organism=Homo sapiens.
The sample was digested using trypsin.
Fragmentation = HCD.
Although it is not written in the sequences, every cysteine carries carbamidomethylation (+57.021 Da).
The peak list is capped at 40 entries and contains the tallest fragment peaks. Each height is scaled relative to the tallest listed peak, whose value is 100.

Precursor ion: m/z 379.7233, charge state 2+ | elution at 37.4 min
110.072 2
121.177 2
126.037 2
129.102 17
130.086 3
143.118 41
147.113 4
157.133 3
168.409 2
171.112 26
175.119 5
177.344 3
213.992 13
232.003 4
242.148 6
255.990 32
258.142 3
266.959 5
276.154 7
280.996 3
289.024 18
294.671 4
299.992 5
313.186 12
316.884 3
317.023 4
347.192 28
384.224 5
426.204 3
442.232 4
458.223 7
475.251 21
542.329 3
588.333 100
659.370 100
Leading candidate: VALQAEK
Probability correct: 0.99
Other possibilities: none found
Calculated mass: 757.4334 Da | Precursor error: -1.8 ppm | Bonds covered: 6 of 6 | Neutral mass: 757.432 Da
Marked peaks: y1-H2O 129.102 | y1-NH3 130.086 | a2 143.118 | y1 147.113 | b2 171.112 | int LQ 242.148 | y2-H2O 258.142 | y2 276.154 | y5++ 294.671 | int ALQ 313.186 | y3 347.192 | int ALQA 384.224 | int LQAE 442.232 | y4-NH3 458.223 | y4 475.251 | y5 588.333 | y6 659.370